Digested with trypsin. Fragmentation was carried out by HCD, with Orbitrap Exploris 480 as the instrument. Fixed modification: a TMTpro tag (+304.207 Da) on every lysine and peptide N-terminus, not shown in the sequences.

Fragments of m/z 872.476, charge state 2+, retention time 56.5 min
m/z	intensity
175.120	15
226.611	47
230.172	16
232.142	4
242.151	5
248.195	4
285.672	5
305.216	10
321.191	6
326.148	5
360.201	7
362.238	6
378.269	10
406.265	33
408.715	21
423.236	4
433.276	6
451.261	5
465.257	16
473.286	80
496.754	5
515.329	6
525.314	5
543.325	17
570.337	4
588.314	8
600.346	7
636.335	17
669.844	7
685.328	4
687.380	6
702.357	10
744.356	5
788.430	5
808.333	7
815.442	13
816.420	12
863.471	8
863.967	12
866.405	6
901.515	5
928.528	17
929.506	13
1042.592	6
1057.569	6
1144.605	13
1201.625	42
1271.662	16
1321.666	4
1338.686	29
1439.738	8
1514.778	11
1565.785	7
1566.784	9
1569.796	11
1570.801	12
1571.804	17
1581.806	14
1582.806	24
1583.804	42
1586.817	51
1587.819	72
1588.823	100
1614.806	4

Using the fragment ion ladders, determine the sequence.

Precursor: m/z 872.476; charge: 2+; neutral mass: 1742.937 Da.

The y series is read from the C-terminus and starts from water plus a proton (19.018):
y1 175.120: +156.102 = R
y2 232.142: +57.022 = G
y3 360.201: +128.059 = Q
y4 473.286: +113.085 = L/I
y5 588.314: +115.028 = D
y6 702.357: +114.043 = N
y7 815.442: +113.085 = L/I
y8 928.528: +113.086 = L/I
y9 1057.569: +129.041 = E
y10 1144.605: +87.036 = S
y11 1201.625: +57.020 = G
y12 1338.686: +137.061 = H
Last y ion to MH+: 405.26 = T with the terminal +304.21

Take a proton (1.007) as the start and read the b series from the N-terminus:
b1 406.265: +405.258 = T with the terminal +304.21
b2 543.325: +137.060 = H
b3 600.346: +57.021 = G
b4 687.380: +87.034 = S
b5 816.420: +129.040 = E
b6 929.506: +113.086 = L/I
b7 1042.592: +113.086 = L/I
b9 1271.662: +229.070 = a gap (could be D + N, in either order)

Result: THGSEIINDLQGR, 1742.924 Da (calculated). The masses do not tell L from I, so that choice is not read from the ladders.

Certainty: 99%
Peaks accounted for: 175.120 = y1+, 232.142 = y2+, 242.151 = int. LQ, 305.216 = intact tag, 360.201 = y3+, 378.269 = a1+, 406.265 = b1+, 465.257 = b6++, 473.286 = y4+, 515.329 = a2+, 525.314 = b2-H2O+, 543.325 = b2+, 588.314 = y5+, 600.346 = b3+, 636.335 = b9++, 669.844 = y12++, 685.328 = y6-NH3+, 687.380 = b4+, 702.357 = y6+, 788.430 = a5+, 815.442 = y7+, 816.420 = b5+, 863.471 = parent-H2O++, 863.967 = parent-NH3++, 901.515 = a6+, 928.528 = y8+, 929.506 = b6+, 1042.592 = b7+, 1057.569 = y9+, 1144.605 = y10+, 1201.625 = y11+, 1271.662 = b9+, 1321.666 = y12-NH3+, 1338.686 = y12+